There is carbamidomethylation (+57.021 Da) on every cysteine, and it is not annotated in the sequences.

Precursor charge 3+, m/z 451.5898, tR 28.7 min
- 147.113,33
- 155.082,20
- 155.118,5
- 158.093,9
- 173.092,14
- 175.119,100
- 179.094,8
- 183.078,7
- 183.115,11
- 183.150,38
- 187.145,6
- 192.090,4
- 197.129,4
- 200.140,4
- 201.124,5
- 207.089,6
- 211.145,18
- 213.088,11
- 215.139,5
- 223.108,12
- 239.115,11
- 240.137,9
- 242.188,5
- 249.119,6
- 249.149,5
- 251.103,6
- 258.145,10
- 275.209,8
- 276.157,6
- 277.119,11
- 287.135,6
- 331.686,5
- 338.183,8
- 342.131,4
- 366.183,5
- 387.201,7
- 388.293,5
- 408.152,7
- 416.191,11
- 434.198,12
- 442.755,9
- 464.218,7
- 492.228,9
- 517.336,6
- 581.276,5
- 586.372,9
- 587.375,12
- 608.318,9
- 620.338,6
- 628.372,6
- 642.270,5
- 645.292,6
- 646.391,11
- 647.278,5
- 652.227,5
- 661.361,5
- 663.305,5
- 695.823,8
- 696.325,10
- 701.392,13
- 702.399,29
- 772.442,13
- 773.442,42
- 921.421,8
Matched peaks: 147.113: y1 +K, 275.209: y2 +K, 388.293: y3 +L, 517.336: y4 +E, 620.338: y10++, 215.139: b2 +LT, 608.318: b5 +HQQ, 628.372: y5-H2O, 197.129: b2-H2O, 187.145: a2
Rank 1: LTHQQVEELKK
How sure: good
Next best: nothing close
Modifications: none
Chemical formula: C59H101N17O19
Calculated monoisotopic mass: 1351.7460 Da
Matched intensity: 12%
Bond coverage: 7 of 10
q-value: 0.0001
From protein: RNA helicase (A0A8R1WFB8)
Protein's organism: Bombyx mori
Precursor neutral mass: 1351.748 Da
Order taken from the database: H3-Q5, V6-E7

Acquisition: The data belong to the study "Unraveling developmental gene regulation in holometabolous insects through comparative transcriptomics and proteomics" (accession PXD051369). The sample originates from Bombyx mori. Sample details: material: whole animal; time: pupa, day 3 post-pupation; stage: pupa. Digestion of the proteins employed trypsin. Acquisition details: instrument Orbitrap Exploris 480, fragmentation HCD.